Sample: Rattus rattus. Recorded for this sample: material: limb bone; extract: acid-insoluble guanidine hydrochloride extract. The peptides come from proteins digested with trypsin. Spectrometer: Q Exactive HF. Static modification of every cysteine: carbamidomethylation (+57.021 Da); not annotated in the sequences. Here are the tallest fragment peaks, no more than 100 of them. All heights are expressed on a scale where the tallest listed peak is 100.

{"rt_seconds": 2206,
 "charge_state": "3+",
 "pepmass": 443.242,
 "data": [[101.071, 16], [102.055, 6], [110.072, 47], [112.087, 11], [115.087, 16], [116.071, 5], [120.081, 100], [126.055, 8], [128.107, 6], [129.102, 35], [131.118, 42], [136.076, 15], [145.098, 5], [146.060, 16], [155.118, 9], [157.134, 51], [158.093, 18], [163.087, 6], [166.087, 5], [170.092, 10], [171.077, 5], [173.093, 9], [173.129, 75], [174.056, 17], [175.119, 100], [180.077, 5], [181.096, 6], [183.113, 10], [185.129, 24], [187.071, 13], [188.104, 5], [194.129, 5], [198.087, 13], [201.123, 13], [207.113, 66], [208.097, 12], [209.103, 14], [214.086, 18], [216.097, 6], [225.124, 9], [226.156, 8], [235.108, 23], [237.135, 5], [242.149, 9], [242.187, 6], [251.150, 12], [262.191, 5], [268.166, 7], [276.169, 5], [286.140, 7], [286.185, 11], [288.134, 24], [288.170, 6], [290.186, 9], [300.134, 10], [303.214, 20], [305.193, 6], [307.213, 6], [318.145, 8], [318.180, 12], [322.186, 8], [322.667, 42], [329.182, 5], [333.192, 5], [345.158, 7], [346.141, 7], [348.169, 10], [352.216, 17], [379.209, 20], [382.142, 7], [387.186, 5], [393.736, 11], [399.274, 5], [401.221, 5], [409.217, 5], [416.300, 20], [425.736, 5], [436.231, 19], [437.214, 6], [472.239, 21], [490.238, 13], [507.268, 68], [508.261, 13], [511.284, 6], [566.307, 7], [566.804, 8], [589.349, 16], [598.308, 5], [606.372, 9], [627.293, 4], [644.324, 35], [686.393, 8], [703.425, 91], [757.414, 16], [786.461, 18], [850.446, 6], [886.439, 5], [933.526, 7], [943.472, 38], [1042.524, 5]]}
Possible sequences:
1) LATVGELHAAW[Trp->Kynurenin]R [probable]
Chemical formula: C59H94N18O17; Calculated monoisotopic mass: 1326.7044 Da; Explained intensity: 35%; Backbone bonds with an ion: 7 of 11; From protein: Versican core protein (Fragments) (Vcan, Q9ERB4); Location: 277-288; Measured neutral mass: 1326.704 Da
Assigned peaks: 175.119 y1 +R, 436.231 y3 +AW[Trp->Kynurenin], 507.268 y4 +A, 644.324 y5 +H, 322.667 y5^2+, 757.414 y6 +L, 379.209 y6^2+, 943.472 y8 +GE, 472.239 y8^2+, 185.129 b2 +LA, 158.093 y1-NH3, 348.169 y2-NH3, 490.238 y4-NH3, 627.293 y5-NH3, 268.166 b3-H2O, 157.134 a2, 286.140 VGE internal, 322.186 LHA internal, 329.182 ATVG internal, 387.186 TVGE internal, 437.214 GELH internal, 102.055 imm. E, 110.072 imm. H, 112.087 imm. R-NH3